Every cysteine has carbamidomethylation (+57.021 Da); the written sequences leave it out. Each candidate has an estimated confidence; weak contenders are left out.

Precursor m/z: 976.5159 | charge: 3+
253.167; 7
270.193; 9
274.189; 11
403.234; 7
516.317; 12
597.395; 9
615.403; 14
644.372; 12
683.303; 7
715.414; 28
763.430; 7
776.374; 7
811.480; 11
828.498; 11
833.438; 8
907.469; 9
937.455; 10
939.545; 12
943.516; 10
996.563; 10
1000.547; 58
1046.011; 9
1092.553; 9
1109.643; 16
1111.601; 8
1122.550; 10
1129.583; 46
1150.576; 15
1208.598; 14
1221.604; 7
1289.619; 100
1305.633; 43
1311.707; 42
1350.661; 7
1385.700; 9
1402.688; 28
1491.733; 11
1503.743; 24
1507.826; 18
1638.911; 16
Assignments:
m/z 253.167: b2-17
m/z 270.193: b2
m/z 274.189: y2
m/z 403.234: y3
m/z 516.317: y4
m/z 644.372: y5
m/z 715.414: y6
m/z 763.430: b14^2
m/z 811.480: b7
m/z 828.498: y7
m/z 939.545: b8
m/z 943.516: y8
m/z 996.563: b9
m/z 1000.547: y9
m/z 1109.643: b10
m/z 1129.583: y10
m/z 1289.619: y11
m/z 1311.707: b12
m/z 1385.700: y12-17
m/z 1402.688: y12
m/z 1503.743: y13
m/z 1507.826: b14-18
m/z 1638.911: b15
Best match: LRPVTLMQGLSDLTICEGDIAQLEVR
Reliability: confident, 99%
Not ruled out: none in contention
Chemical formula: C125H215N35O41S2
Precursor error: +0.1 ppm
Backbone bonds with an ion: 18 of 25
Protein: Titin isoform X1 (ttn.2, A0AC58GHF7)
Location: 2063-2088
Precursor neutral mass: 2926.526 Da

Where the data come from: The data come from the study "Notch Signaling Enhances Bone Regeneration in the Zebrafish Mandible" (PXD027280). Organism: Danio rerio. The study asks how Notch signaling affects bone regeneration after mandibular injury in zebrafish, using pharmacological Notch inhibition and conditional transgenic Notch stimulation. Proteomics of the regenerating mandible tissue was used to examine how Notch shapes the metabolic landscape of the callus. Recorded for this sample: material: regenerating mandible tissue. The proteins were cleaved with trypsin. These spectra were measured on Q Exactive HF. Where isotope peaks gave a fragment's charge, it was converted to its singly charged m/z.